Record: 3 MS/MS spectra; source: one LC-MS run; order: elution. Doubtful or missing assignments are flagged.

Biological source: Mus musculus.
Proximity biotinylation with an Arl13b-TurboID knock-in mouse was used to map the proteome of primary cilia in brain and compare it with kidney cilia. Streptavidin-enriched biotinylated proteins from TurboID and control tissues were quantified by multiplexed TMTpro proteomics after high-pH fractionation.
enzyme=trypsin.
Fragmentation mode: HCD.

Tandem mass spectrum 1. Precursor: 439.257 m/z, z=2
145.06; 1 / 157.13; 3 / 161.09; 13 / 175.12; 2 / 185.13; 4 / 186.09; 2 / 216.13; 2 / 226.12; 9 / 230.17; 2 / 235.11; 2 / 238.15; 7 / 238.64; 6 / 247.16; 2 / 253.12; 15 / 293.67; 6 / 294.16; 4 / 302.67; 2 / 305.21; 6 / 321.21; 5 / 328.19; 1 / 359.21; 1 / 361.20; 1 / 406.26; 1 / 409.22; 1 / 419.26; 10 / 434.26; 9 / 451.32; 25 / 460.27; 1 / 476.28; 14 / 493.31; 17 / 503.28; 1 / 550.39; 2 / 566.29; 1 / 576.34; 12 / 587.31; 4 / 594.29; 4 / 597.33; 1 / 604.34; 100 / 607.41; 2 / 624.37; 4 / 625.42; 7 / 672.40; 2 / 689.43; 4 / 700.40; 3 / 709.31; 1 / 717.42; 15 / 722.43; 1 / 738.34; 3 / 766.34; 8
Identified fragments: none
Best hit: unassigned

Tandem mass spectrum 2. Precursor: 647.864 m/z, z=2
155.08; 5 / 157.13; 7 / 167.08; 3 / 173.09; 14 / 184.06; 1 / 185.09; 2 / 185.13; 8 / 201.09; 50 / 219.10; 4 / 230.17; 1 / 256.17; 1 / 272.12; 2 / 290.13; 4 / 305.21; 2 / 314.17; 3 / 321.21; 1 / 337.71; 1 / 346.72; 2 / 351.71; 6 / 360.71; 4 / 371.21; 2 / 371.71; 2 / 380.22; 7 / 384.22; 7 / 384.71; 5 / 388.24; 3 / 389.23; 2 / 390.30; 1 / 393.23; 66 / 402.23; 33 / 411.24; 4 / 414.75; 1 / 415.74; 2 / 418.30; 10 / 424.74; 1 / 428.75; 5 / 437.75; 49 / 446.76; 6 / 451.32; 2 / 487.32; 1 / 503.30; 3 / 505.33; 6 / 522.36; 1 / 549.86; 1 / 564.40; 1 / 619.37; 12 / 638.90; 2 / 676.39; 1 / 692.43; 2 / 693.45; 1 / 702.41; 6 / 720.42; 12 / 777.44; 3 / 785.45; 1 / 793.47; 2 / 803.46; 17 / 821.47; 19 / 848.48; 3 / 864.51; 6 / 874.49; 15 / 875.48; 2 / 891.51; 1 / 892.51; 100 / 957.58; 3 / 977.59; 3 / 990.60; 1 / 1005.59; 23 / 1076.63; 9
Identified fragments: none
Best hit: no confident match

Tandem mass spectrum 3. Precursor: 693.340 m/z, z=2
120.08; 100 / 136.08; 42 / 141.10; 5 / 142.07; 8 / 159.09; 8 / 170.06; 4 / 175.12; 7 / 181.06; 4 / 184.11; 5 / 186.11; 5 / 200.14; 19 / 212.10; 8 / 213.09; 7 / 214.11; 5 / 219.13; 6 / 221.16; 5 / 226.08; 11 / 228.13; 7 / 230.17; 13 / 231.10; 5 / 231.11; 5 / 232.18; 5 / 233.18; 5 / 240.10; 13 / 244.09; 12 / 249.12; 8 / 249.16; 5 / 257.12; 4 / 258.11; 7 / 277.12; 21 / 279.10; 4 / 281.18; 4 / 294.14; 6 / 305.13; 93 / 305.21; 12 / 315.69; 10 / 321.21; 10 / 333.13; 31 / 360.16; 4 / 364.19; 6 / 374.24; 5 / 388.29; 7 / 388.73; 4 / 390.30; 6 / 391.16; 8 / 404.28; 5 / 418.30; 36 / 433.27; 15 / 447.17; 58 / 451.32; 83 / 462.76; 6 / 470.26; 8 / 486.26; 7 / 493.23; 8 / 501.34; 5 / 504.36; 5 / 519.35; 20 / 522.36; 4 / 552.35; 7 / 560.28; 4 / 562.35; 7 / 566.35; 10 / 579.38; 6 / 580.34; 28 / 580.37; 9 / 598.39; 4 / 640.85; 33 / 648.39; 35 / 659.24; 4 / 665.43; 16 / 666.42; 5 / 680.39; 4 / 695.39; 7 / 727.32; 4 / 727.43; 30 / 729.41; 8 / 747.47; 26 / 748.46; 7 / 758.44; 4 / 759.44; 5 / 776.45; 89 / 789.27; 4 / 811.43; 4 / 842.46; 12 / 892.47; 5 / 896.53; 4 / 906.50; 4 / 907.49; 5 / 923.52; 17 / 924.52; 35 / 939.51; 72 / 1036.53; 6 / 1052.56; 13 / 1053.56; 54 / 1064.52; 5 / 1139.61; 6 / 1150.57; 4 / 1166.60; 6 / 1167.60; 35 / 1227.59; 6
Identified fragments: none
Best hit: no reliable match